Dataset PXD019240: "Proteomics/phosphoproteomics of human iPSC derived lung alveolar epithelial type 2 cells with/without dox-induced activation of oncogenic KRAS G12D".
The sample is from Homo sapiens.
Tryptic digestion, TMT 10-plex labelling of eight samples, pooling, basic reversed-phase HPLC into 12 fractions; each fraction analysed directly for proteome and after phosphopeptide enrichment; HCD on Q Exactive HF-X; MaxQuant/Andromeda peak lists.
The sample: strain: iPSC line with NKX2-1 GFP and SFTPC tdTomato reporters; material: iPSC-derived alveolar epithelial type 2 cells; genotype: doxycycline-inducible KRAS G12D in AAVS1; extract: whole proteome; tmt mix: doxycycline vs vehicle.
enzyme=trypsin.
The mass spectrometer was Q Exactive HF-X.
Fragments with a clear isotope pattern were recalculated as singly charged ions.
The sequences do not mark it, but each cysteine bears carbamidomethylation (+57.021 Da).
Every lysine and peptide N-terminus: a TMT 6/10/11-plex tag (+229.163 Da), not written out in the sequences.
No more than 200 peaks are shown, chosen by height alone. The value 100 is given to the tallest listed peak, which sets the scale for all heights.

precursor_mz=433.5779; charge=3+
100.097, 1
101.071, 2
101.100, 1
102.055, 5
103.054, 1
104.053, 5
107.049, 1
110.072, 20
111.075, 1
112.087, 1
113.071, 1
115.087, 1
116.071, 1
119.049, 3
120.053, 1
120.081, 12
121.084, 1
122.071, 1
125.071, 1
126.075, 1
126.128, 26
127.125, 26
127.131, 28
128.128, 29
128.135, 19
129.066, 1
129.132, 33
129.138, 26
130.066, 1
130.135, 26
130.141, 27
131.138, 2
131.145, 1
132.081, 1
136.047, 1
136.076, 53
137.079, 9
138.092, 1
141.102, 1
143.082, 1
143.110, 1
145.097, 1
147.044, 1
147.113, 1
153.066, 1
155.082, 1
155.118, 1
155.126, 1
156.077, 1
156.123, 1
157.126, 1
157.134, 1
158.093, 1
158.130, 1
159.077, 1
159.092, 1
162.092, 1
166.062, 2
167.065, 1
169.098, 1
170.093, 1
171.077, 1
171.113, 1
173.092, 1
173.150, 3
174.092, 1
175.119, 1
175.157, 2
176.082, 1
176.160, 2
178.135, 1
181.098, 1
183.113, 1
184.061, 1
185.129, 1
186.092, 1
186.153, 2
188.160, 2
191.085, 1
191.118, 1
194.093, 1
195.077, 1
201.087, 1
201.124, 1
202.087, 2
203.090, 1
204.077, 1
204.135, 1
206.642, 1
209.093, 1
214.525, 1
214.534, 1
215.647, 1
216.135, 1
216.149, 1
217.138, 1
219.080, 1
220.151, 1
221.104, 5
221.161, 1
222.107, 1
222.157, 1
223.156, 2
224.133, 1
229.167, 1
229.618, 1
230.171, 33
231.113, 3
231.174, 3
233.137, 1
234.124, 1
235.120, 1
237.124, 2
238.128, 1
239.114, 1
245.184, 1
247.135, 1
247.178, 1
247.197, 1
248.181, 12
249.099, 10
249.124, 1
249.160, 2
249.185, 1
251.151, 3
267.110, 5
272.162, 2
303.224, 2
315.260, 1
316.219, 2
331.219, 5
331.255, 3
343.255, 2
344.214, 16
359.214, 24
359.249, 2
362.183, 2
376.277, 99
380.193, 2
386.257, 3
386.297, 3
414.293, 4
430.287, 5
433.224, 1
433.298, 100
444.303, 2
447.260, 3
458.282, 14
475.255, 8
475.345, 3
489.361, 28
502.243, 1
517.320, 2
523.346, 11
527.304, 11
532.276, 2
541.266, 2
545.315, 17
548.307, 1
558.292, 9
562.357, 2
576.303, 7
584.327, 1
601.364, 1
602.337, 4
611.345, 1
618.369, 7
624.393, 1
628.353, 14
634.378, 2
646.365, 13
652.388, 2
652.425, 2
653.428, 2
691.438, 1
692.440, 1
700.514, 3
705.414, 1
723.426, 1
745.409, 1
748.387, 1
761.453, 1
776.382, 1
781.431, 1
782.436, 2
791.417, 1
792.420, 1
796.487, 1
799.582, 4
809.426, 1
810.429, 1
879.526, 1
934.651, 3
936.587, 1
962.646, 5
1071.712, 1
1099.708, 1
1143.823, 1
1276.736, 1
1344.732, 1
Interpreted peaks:
376.277 y1
523.346 y2
652.388 y3
723.426 y4
344.214 b1
475.255 b2
576.303 b3
776.382 b5
359.249 y1-NH3
634.378 y3-H2O
705.414 y4-H2O
558.292 b3-H2O
316.219 a1
447.260 a2
548.307 a3
748.387 a5
102.055 Imm-E
104.053 Imm-M
120.081 Imm-F
230.171 whole tag
126.128 reporter ion
127.125 reporter ion
127.131 reporter ion
128.128 reporter ion
128.135 reporter ion
129.132 reporter ion
129.138 reporter ion
130.135 reporter ion
130.141 reporter ion
131.138 reporter ion
131.145 reporter ion
121.084 Imm-F iso1
231.174 whole tag iso1
Call: NMTAEFK
Confidence: 98%
Other candidates: nothing close
Calculated monoisotopic mass: 1297.7106 Da | Intensity explained: 48% | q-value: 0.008 | From protein: Ribosomal RNA processing protein 1 homolog B (RRP1B, Q14684) | Location: 691-697 | Organism: Homo sapiens | Residues the ladder does not order: none